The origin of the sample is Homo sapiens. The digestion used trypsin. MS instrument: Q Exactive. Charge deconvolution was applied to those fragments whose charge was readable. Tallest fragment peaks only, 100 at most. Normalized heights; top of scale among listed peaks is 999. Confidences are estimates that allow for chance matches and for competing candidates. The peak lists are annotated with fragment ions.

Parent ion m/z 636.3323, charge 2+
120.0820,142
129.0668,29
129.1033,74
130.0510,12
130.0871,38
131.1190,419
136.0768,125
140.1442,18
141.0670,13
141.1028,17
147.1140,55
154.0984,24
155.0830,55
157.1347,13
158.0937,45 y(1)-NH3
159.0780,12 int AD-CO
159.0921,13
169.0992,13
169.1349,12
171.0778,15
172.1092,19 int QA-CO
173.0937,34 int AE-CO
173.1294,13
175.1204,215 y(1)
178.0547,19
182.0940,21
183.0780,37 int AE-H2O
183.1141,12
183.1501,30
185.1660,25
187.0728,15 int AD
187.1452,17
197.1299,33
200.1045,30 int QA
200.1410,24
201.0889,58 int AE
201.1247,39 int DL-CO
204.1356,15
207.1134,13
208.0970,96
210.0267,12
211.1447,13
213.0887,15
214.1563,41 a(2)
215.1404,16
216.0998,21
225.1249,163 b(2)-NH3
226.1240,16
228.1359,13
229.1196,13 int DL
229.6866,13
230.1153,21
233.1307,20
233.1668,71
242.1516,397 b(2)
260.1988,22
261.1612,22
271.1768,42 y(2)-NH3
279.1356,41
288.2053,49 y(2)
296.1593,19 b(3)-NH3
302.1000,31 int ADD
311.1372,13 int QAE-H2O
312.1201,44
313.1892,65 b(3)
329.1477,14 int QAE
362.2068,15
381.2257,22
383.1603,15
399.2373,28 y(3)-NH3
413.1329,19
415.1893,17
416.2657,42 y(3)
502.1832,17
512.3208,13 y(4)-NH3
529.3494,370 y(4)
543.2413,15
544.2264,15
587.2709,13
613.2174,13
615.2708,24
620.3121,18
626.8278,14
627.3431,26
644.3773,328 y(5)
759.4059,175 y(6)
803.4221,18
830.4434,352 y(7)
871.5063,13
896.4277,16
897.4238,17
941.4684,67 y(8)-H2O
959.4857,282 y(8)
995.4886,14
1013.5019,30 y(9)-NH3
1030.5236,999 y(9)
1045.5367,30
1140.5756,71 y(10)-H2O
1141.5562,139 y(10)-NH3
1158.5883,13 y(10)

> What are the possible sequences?
LQAEADDLQIR (very strong, 99%)

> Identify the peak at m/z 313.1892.
m/z 313.1892 is identified as b(3), representing the first 3 residues (LQA), charge 1+.

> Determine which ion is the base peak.
m/z 1030.5236 is due to y(9), that is, the last 9 residues (AEADDLQIR), charge 1+.

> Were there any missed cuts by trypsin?
It has none.